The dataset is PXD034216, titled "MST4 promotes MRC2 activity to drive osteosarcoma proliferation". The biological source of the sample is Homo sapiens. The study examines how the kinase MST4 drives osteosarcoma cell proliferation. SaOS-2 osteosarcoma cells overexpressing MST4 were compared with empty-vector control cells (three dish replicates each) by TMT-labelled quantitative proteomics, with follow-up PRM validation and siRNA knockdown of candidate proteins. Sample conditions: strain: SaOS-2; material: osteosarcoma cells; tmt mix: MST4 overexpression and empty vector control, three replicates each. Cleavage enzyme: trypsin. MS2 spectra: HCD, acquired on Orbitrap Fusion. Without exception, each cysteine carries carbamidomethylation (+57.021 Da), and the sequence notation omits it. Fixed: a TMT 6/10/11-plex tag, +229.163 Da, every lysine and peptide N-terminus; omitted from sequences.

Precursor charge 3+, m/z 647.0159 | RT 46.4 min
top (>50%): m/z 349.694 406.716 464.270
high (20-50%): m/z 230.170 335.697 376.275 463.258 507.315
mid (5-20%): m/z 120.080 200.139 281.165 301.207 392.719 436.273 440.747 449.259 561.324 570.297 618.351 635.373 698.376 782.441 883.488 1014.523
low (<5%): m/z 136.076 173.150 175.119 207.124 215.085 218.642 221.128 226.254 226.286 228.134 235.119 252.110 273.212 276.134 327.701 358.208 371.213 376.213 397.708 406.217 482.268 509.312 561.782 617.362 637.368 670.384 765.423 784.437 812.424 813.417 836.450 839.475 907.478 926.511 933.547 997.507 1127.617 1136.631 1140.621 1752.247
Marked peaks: 376.275 -> y1 +K; 507.315 -> y2 +M; 635.373 -> y3 +Q; 782.441 -> y4 +F; 883.488 -> y5 +T; 1014.523 -> y6 +M; 1127.617 -> y7 +L; 301.207 -> b1 +A; 464.270 -> b2 +Y; 561.324 -> b3 +P; 698.376 -> b4 +H; 349.694 -> b4^2; 812.424 -> b5 +N; 406.716 -> b5^2; 463.258 -> b6^2 +L; 617.362 -> y3-H2O; 618.351 -> y3-NH3; 997.507 -> y6-NH3; 397.708 -> b5-H2O^2; 570.297 -> b8-H2O^2; 273.212 -> a1; 436.273 -> a2; 670.384 -> a4; 200.139 -> int. NL-CO; 207.124 -> int. PH-CO; 228.134 -> int. NL; 235.119 -> int. PH; 252.110 -> int. HN; 276.134 -> int. FQ; 120.080 -> imm F; 136.076 -> imm Y; 230.170 -> whole tag
Proposed sequence: AYPHNLMTFQMK [very high, 99%]
Elemental formula: C83[13C]8H141N19[15N]2O21S2 | Calculated monoisotopic mass: 1938.0261 Da | Intensity explained: 79% | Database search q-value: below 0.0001 | From protein: Translocating chain-associated membrane protein 1 (TRAM1, Q15629) | Neutral mass: 1938.026 Da